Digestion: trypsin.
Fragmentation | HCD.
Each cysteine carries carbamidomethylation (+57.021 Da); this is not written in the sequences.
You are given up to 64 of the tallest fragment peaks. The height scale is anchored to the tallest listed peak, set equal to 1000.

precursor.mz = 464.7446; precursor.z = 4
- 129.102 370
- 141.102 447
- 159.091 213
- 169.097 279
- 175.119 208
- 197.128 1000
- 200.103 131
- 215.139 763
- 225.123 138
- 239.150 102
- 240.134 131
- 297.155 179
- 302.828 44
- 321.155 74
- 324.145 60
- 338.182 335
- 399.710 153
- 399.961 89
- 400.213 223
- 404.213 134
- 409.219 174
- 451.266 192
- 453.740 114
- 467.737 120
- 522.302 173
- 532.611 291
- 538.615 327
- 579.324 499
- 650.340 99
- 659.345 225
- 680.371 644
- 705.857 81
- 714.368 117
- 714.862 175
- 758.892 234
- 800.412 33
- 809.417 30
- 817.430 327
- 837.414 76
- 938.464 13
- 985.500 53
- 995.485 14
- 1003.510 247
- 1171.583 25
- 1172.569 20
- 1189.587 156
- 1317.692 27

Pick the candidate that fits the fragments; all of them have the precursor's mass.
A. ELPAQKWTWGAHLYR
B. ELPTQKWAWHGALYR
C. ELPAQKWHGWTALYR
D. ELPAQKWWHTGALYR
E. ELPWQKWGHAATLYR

Pick D, ELPAQKWWHTGALYR.

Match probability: 99%
Fragment matches: a2 (215.139), y6 (680.371), y5 (579.324), int. PA-CO (141.102), y2 (338.182), y7 (817.430), y13+++ (538.615), int. PA (169.097), y8 (1003.510), y12++ (758.892), y10++ (659.345), y7-H2O++ (400.213), immonium W (159.091), y1 (175.119), y3 (451.266), int. PAQ (297.155), y11-NH3++ (714.862), y7++ (409.219), y4 (522.302), y9 (1189.587), b2-H2O (225.123), y13++++ (404.213), int. AQ (200.103), y11-H2O++ (714.368), y2-NH3 (321.155), int. WH (324.145), y8-H2O (985.500), y10 (1317.692), y9-H2O (1171.583), y9-NH3 (1172.569)